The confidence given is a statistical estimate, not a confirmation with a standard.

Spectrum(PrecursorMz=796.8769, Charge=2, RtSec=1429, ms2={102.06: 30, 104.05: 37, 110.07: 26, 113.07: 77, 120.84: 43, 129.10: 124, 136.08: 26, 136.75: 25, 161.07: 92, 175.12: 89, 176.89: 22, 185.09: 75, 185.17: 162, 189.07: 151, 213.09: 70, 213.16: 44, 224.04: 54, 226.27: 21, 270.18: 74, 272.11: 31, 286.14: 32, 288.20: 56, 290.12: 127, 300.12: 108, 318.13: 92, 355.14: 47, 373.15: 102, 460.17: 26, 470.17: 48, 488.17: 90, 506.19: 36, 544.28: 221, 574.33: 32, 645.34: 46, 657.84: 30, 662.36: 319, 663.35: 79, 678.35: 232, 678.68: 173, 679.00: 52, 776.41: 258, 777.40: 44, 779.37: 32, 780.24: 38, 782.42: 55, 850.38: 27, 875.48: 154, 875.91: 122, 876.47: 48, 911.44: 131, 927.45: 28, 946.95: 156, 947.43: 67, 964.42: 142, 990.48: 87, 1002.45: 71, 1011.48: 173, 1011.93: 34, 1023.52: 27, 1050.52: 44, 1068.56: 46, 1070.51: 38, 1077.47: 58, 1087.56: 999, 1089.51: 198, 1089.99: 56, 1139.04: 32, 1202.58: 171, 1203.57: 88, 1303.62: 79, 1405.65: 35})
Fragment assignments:
ion	m/z
immonium M	104.05
immonium Y	136.08
a2	161.07
y1	175.12
internal DP-CO	185.09
b2	189.07
internal DP	213.09
b3-H2O	272.11
y2	288.20
b3	290.12
b4-H2O	373.15
b5-H2O	488.17
b5	506.19
y9(2+)	544.28
y5-NH3	645.34
y5	662.36
y6	776.41
y7	875.48
y9	1087.56
y10	1202.58
y11	1303.62
Best candidate: GMTTDPDVNPNYIR
Confidence: very high, 99%
Alternatives: none close
Modified residues: none
Formula: C67H105N19O24S
Precursor error: +5.8 ppm
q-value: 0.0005
Measured neutral mass: 1591.739 Da
Order taken from the database: G1-M2, P6-D7, P10-Y12

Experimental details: Sample origin: Desulfofundulus sp. TPOSR. Recorded for this sample: strain: TPOSR (DSM 110707); genome: GCF_011393055.1; material: cells; treatment: lactate (20 mM) as electron donor; time: mid-exponential phase. The proteins had been digested by trypsin. MS/MS on Orbitrap Exploris 480, fragmentation by HCD.